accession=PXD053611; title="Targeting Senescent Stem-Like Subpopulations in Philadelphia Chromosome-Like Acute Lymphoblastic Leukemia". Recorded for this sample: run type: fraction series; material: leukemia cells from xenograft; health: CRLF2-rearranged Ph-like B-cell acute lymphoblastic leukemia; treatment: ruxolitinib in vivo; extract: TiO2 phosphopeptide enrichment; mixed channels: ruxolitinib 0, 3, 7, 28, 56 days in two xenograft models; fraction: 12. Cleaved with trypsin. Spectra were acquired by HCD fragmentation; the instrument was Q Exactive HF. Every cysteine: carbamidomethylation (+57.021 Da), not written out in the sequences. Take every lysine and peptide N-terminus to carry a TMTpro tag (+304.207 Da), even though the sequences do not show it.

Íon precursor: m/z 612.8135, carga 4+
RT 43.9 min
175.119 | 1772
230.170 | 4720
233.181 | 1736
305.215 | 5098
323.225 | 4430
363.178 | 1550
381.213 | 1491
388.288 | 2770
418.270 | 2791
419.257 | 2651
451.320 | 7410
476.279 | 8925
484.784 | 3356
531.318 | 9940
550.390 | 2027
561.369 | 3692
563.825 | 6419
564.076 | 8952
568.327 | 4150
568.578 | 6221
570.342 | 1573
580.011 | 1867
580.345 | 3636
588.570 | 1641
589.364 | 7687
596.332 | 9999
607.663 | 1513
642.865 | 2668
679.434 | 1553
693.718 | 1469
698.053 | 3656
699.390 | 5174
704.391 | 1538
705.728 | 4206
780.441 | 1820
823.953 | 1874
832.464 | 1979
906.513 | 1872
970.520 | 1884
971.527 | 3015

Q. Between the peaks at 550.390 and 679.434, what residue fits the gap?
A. The two peaks differ by 129.044; this matches glutamate (E), residue mass 129.043.

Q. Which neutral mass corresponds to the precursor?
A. Result 2447.225 Da; calc: (m/z − 1.00728) × 4.

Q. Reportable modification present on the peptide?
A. Yes, it bears phosphorylation on S6 and phosphorylation on S10.

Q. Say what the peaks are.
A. 305.215 (tag ion), 418.270 (y4^2+), 419.257 (b1), 451.320 (y1), 476.279 (b2), 484.784 (b7-H3PO4^2+), 531.318 (y6^2+), 550.390 (y2), 561.369 (a3), 589.364 (b3), 642.865 (y9-H3PO4^2+), 679.434 (y3)

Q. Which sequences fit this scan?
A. NGLPGS[+79.9663]RPGS[+79.9663]PEREVK
Match confidence: confident, 99%
Also possible: -

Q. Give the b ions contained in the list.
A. b1, b2 and b3.

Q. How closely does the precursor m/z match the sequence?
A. Referenced to the computed m/z of 612.8128, the error is +1.2 ppm.

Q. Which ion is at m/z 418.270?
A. Identity of m/z 418.270: y4^2+ - the last 4 residues (REVK), charge 2+.